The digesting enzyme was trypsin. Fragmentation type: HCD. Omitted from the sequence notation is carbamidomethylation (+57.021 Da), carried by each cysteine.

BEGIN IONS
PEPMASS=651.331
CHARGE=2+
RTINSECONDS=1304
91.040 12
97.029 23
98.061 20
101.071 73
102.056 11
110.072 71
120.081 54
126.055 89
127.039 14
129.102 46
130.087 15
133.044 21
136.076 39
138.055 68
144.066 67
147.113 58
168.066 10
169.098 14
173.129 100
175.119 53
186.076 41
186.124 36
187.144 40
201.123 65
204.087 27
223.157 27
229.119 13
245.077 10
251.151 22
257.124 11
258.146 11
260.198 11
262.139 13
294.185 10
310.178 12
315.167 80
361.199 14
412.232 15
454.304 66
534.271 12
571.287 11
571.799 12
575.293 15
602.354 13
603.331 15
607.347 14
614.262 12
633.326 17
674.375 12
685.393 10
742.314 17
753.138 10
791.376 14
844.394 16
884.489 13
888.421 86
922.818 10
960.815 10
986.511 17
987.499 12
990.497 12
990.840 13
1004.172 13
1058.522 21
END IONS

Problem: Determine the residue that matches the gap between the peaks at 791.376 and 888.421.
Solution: The spacing of 97.045 matches proline (P), whose residue mass is 97.053.

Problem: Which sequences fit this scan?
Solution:
* SINVPTDYHQK - almost certain

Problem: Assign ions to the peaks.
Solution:
- Q immonium, 101.071
- H immonium, 110.072
- y1-18, 129.102
- y1-17, 130.087
- Y immonium, 136.076
- y1, 147.113
- a2, 173.129
- b2, 201.123
- y2-17, 258.146
- b3, 315.167
- y3, 412.232
- y4, 575.293
- internal PTDYH, 614.262
- internal PTDYHQ, 742.314
- y6, 791.376
- y7, 888.421
- y8, 987.499

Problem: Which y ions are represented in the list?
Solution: y1, y3, y4, y6, y7 and y8.

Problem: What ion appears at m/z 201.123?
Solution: Ion b2 is the peak at m/z 201.123: the first 2 residues (SI), charge 1+.